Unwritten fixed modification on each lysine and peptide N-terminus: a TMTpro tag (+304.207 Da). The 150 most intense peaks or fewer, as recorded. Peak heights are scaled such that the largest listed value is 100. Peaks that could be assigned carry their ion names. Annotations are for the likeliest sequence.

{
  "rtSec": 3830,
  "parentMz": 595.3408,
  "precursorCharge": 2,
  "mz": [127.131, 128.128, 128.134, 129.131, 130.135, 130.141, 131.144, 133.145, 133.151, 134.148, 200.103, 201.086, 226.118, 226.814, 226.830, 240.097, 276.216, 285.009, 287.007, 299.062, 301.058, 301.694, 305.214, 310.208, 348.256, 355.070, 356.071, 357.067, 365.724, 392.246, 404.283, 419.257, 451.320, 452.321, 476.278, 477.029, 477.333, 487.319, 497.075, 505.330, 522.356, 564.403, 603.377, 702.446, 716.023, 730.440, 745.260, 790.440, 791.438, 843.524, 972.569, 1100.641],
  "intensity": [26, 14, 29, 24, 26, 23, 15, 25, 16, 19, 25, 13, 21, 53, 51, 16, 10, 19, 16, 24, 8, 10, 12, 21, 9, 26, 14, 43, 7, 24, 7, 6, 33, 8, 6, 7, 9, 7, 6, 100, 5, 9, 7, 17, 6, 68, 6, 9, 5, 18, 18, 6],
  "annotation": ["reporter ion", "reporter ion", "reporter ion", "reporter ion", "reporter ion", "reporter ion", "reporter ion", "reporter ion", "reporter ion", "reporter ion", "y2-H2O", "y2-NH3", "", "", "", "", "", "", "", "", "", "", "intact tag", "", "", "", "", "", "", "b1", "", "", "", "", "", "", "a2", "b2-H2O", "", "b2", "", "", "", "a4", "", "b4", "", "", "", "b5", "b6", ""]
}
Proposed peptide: SLPQLEQA, probability 0.99
Modifications: only the fixed ones | Formula: C46[13C]7H89N11[15N]2O17 | Cleavages seen: 5 of 7 | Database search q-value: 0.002 | From protein: DNA recombination protein rmuC (Bd0545, Q6MQC9) | Protein's organism: Bdellovibrio bacteriovorus | Neutral mass: 1188.667 Da

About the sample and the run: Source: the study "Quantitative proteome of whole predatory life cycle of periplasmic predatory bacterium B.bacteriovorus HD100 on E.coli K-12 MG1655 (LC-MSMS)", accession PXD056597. Organism of origin: Bdellovibrio bacteriovorus HD100. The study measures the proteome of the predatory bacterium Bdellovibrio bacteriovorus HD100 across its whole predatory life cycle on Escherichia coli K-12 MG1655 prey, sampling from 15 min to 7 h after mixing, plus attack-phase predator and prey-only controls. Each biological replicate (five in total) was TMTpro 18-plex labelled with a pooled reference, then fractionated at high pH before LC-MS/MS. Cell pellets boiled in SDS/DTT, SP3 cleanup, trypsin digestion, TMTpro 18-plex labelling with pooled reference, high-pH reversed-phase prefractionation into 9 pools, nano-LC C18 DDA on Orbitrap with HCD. Sample details: strain: HD100 and K-12 MG1655; material: cell pellet; genotype: wild type; medium: Ca/HEPES buffer. Digestion of the proteins employed trypsin. Acquired on Orbitrap Fusion Lumos.